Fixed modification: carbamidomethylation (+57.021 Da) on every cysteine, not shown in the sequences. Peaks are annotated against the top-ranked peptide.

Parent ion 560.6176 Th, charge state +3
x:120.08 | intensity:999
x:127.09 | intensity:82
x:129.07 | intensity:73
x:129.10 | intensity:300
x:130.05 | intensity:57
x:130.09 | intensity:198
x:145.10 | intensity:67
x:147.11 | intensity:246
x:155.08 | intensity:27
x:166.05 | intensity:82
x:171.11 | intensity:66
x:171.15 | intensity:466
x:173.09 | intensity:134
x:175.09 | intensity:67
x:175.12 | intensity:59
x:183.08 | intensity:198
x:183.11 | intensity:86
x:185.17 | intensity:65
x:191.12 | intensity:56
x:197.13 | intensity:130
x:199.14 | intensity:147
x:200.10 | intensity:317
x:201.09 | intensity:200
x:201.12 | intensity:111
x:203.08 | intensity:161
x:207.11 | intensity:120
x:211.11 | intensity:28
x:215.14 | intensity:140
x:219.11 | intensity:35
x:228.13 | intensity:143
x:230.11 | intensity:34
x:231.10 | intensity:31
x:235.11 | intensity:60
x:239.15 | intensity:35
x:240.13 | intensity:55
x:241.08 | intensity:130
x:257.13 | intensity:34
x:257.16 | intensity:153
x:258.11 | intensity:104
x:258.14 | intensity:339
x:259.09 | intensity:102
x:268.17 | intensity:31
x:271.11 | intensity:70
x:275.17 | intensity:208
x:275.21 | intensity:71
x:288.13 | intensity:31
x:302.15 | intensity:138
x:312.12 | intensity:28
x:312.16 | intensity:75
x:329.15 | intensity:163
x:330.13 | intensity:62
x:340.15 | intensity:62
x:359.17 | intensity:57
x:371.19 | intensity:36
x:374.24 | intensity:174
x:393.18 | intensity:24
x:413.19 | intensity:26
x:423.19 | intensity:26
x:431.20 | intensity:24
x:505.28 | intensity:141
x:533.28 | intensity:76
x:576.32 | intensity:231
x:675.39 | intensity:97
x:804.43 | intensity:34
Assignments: 147.11 = y1 +K, 275.17 = y2 +Q, 374.24 = y3 +V, 505.28 = y4 +M, 576.32 = y5 +A, 675.39 = y6 +V, 804.43 = y7 +E, 200.10 = b2 +AQ, 329.15 = b3 +E, 129.10 = y1-H2O, 130.09 = y1-NH3, 257.16 = y2-H2O, 258.14 = y2-NH3, 183.08 = b2-NH3, 312.12 = b3-NH3, 171.11 = internal-VA, 173.09 = internal-AE-CO, 175.09 = internal-AM-CO, 183.11 = internal-LS-H2O, 191.12 = internal-FA-CO, 201.09 = internal-AE, 201.12 = internal-LS, 203.08 = internal-AM, 207.11 = internal-SF-CO, 219.11 = internal-FA, 228.13 = internal-VQ, 230.11 = internal-QE-CO, 231.10 = internal-EE-CO, 235.11 = internal-SF, 241.08 = internal-EE-H2O, 258.11 = internal-QE, 259.09 = internal-EE, 302.15 = internal-VAM, 330.13 = internal-AEE, 359.17 = internal-MVQ, 371.19 = internal-QEL, 431.20 = internal-EVAM, 120.08 = imm F
Best match: AQELSFAEEVAMVQK (prob. 0.99)
PTMs: none | Molecular formula: C73H118N18O25S | Mass error: +4.4 ppm | Matched intensity: 74% | Backbone bonds with an ion: 9 of 14 | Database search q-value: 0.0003 | Taxon: Vibrio anguillarum | Residues the ladder does not order: A1-Q2, L4-E8

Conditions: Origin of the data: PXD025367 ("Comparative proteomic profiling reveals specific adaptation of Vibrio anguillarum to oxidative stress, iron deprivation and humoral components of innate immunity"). The material is from Vibrio anguillarum. Proteolysis was carried out with trypsin. Run on Q Exactive, fragmented with HCD.